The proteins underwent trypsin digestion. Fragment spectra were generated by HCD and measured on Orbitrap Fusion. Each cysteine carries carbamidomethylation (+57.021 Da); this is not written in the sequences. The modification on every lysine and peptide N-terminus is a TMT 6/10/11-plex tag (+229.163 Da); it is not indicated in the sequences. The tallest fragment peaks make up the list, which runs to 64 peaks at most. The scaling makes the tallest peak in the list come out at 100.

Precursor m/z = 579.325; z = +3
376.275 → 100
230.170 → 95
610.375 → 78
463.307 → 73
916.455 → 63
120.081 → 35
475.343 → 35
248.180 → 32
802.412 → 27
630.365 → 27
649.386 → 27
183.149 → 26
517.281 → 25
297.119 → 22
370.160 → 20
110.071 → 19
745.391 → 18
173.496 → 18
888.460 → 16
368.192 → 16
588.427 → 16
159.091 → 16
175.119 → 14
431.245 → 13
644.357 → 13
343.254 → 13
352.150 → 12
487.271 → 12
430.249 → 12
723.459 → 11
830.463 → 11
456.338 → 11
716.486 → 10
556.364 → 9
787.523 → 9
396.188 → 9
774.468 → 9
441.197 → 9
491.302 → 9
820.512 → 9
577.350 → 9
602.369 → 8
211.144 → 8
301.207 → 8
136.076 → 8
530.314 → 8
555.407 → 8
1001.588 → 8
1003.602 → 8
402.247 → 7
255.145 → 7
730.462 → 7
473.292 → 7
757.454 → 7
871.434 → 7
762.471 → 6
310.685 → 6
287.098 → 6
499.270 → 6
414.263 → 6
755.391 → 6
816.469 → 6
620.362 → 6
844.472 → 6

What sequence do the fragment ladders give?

Given a precursor m/z of 579.325 and a charge of 3+, the neutral mass equals 1734.953 Da.

y series, C-terminal residue first, counted from water plus a proton (19.018):
y1 376.275: +357.257 = K(+229.16)
y2 463.307: +87.032 = S
y3 610.375: +147.068 = F
y4 723.459: +113.084 = L/I
y5 820.512: +97.053 = P
Step from the final y ion to the whole peptide (MH+): 915.45 = an open gap

The b ions, taken from the N-terminus, build up from a proton (1.007):
b1 301.207: +300.200 = A with the terminal +229.16
b2 430.249: +129.042 = E
b3 517.281: +87.032 = S
b4 630.365: +113.084 = L/I
b5 745.391: +115.026 = maybe D
b6 802.412: +57.021 = G
b7 916.455: +114.043 = N

That gives AESL[115.026]GNPLFSK; these steps do not settle the rest. L = Leu or Ile.

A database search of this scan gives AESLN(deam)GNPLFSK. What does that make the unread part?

115.026 = N(deam) (calculated 115.027)
The whole peptide comes to 1734.956 Da, against 1734.953 measured.

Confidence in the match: confident
Ions assigned: F immonium at 120.081 | internal PL-CO at 183.149 | internal PL at 211.144 | tag ion at 230.170 | internal N(deam)GN at 287.098 | b1 at 301.207 | y1 at 376.275 | b2 at 430.249 | y2 at 463.307 | b3-H2O at 499.270 | b3 at 517.281 | a4 at 602.369 | y3 at 610.375 | b4 at 630.365 | y4 at 723.459 | b5 at 745.391 | b6 at 802.412 | y5 at 820.512 | a7 at 888.460 | b7 at 916.455